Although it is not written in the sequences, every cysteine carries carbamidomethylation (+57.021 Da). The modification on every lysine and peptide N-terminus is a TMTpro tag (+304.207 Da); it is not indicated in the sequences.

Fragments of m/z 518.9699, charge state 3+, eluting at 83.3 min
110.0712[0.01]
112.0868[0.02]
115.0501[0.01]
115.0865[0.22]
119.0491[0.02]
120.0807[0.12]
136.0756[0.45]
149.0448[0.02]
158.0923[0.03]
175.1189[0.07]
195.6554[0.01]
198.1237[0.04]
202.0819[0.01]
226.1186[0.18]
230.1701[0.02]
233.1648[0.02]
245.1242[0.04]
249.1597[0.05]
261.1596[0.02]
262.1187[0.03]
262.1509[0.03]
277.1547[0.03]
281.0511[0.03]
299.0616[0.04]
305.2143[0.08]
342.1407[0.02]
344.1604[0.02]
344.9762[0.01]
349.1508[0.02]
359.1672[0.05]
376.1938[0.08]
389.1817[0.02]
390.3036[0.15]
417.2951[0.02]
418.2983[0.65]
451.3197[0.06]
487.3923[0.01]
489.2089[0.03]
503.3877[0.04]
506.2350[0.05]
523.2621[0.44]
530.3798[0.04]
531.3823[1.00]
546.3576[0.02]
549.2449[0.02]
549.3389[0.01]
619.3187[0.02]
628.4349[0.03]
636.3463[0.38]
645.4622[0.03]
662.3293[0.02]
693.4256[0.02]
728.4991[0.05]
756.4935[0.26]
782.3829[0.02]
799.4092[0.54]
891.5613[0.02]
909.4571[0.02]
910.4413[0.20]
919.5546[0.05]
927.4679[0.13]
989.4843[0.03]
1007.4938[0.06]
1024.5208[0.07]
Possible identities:
1. ILPQYIFNSR	secure
Mods: only the fixed ones
Monoisotopic mass: 1553.8891 Da
Precursor error: -0.8 ppm
Intensity explained: 88%
Bond coverage: 9 of 9
Residues the ladder does not order: none
What each peak is:
ion	m/z
y1 +R	175.1189
y2 +S	262.1509
y3 +N	376.1938
y4 +F	523.2621
y5 +I	636.3463
y6 +Y	799.4092
y7 +Q	927.4679
y8 +P	1024.5208
b1 +I	418.2983
b2 +L	531.3823
b3 +P	628.4349
b4 +Q	756.4935
b5 +Y	919.5546
y1-NH3	158.0923
y2-NH3	245.1242
y3-NH3	359.1672
y4-NH3	506.2350
y5-NH3	619.3187
y6-NH3	782.3829
y7-H2O	909.4571
y7-NH3	910.4413
y8-NH3	1007.4938
a1	390.3036
a2	503.3877
a4	728.4991
a5	891.5613
int. PQ-CO	198.1237
int. NS	202.0819
int. PQ	226.1186
int. IF-CO	233.1648
int. YI-CO	249.1597
int. IF	261.1596
int. FN	262.1187
int. YI	277.1547
int. FNS	349.1508
int. PQY	389.1817
immonium R-NH3	112.0868
immonium F	120.0807
immonium Y	136.0756
cleaved tag	305.2143

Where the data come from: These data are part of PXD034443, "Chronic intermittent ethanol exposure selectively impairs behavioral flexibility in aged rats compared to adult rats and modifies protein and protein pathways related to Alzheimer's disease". Origin (species): Rattus norvegicus. Experimental condition: material: hippocampus; time: young adult (8 weeks old at start); tmt mix: ethanol gavage and water gavage rats; fraction: 23. Proteins were cut into peptides with trypsin. Measurements were performed with Q Exactive HF as the instrument.